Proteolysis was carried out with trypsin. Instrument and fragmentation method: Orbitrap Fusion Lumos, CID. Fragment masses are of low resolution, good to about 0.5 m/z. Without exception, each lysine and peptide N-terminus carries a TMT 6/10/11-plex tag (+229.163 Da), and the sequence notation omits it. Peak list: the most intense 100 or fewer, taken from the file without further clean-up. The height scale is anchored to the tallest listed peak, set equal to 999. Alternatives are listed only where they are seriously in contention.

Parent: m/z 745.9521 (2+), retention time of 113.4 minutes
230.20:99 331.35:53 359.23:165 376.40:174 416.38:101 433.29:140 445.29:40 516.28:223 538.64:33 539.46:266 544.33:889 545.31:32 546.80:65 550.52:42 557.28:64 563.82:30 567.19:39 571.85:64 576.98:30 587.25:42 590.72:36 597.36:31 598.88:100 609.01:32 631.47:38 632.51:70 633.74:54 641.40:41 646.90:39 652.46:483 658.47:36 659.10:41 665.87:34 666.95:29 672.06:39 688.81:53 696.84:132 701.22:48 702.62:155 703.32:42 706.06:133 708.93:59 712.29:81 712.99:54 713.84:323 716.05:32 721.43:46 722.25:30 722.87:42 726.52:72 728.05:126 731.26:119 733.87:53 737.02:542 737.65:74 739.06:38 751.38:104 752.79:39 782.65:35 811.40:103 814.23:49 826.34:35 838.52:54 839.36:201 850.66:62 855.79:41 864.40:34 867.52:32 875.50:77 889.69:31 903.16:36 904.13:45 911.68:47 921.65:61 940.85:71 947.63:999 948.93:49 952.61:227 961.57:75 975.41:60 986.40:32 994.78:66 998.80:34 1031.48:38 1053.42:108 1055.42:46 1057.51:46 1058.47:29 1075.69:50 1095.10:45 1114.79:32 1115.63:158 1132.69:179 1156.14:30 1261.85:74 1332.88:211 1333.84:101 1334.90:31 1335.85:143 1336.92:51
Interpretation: EGQPVVLYK (firm)
Elemental formula: C64[13C]8H117N13[15N]2O18
Calculated mass: 1489.8910 Da
Cleavages seen: 8 of 8
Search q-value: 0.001
Order not fixed by the main ion series: none
Fragment assignments: 539.46 y2, 652.46 y3, 751.38 y4, 850.66 y5, 947.63 y6, 1075.69 y7, 1132.69 y8, 359.23 b1, 416.38 b2, 544.33 b3, 641.40 b4, 839.36 b6, 952.61 b7, 1115.63 b8, 516.28 a3, 376.40 y1 or y4²⁺, 737.02 prec-H2O²⁺, 545.31 b3 13C